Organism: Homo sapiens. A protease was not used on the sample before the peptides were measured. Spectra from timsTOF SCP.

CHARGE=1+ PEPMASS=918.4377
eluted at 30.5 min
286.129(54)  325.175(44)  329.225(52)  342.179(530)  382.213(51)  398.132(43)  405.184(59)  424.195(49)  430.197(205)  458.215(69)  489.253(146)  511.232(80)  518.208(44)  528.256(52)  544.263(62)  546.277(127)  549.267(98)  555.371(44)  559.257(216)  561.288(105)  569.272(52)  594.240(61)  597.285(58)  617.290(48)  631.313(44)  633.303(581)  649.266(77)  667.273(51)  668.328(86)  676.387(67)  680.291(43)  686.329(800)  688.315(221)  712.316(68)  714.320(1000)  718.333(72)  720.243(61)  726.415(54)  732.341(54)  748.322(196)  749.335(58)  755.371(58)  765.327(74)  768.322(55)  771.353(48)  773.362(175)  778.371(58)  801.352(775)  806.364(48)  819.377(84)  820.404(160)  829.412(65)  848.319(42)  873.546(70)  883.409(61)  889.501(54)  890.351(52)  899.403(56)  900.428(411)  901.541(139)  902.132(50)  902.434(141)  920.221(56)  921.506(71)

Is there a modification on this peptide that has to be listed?
No, none.

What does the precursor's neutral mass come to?
917.430 Da, calculated as (m/z − 1.00728) × 1.

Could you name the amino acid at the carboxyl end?
Residue: valine (V).

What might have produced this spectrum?
GLDSGFHSV 99%

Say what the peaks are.
y3 342.179
b5 430.197
y4 489.253
y5-18 528.256
y5 546.277
b6-18 559.257
y6 633.303
a7 686.329
b7 714.320
y7 748.322
y7+i 749.335
a8 773.362
b8 801.352
p-18 900.428